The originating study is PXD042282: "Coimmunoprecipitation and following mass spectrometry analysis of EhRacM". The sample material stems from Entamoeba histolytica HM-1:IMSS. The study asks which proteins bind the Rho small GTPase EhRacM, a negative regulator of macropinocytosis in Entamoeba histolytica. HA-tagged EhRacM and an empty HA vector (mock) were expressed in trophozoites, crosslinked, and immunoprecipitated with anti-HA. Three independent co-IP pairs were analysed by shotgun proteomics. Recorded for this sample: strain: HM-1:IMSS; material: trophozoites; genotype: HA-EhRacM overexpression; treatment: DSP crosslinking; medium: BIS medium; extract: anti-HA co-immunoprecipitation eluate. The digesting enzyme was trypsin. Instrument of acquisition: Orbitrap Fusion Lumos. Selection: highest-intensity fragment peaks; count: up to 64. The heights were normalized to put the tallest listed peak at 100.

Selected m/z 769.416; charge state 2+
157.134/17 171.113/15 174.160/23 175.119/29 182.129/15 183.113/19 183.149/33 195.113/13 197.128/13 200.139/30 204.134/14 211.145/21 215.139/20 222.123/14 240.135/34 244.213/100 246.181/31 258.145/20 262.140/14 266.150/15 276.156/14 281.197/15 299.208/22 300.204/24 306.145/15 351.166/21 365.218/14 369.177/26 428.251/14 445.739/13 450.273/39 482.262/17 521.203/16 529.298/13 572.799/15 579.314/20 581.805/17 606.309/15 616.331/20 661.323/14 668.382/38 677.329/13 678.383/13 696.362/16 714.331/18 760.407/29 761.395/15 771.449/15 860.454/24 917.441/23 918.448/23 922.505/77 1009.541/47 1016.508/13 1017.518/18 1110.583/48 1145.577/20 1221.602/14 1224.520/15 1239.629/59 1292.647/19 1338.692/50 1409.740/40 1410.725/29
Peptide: KAVETSPFVEGFVK
ID confidence: almost certain
Other contenders: n/a
Mods: none | Calculated mass: 1536.8188 Da | Explained intensity: 46% | Bond coverage: 12 of 13 | Order not shown by the fragments: P7-F8
Assigned peaks:
AV internal 171.113
b2-H2O 182.129
b2-NH3 183.113
b2 200.139
y2 246.181
b3-H2O 281.197
b3 299.208
b4 428.251
y4 450.273
b5 529.298
y5 579.314
b6 616.331
PFVEGF internal 677.329
y6 678.383
b13²⁺ 696.362
p-H2O²⁺ 760.407
b8 860.454
y8 922.505
y9 1009.541
y10 1110.583
b11 1145.577
y11 1239.629
b12 1292.647
y12 1338.692
y13 1409.740